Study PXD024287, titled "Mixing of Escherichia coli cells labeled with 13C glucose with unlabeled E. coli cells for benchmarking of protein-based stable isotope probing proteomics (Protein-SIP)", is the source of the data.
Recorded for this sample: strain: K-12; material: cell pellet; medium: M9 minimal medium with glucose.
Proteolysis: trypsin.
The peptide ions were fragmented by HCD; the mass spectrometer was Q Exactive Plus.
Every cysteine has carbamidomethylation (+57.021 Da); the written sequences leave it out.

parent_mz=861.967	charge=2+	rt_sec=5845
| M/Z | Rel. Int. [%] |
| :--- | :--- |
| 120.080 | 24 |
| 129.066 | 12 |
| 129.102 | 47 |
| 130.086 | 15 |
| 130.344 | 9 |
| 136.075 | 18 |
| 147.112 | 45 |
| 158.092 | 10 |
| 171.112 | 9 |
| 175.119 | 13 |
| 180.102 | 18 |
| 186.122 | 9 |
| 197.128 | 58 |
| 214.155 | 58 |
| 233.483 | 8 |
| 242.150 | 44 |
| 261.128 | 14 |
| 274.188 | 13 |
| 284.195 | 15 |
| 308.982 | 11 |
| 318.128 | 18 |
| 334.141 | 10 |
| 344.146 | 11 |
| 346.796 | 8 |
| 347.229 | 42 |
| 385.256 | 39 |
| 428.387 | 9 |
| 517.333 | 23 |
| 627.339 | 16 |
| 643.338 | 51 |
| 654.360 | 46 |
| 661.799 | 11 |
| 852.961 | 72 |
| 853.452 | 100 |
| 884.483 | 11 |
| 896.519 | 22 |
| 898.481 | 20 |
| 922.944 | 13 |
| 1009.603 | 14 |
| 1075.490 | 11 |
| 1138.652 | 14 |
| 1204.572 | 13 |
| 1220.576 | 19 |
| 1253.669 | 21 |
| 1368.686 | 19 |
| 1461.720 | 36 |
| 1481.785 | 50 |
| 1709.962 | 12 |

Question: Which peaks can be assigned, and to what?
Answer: 147.112: y1+ +K | 347.229: y3+ +SL | 517.333: y5+ +GI | 896.519: y8+ +EHL | 1009.603: y9+ +L | 1138.652: y10+ +E | 1253.669: y11+ +D | 627.339: y11++ | 1368.686: y12+ +D | 1481.785: y13+ +L | 242.150: b2+ +QI | 129.102: y1-H2O+ | 130.086: y1-NH3+ | 214.155: a2+ | 852.961: p-H2O++ | 853.452: p-NH3++ | 171.112: int LG | 284.195: int LGI | 344.146: int LDD

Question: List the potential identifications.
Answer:
#1 QILDDELEHLGISLK (very high)

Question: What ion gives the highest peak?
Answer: m/z 853.452 is identified as p-NH3++, representing the whole peptide after loss of ammonia.

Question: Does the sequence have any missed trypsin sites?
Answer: No missed cleavages.

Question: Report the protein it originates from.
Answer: GTP pyrophosphokinase (relA, P0AG22), residues 510 to 524.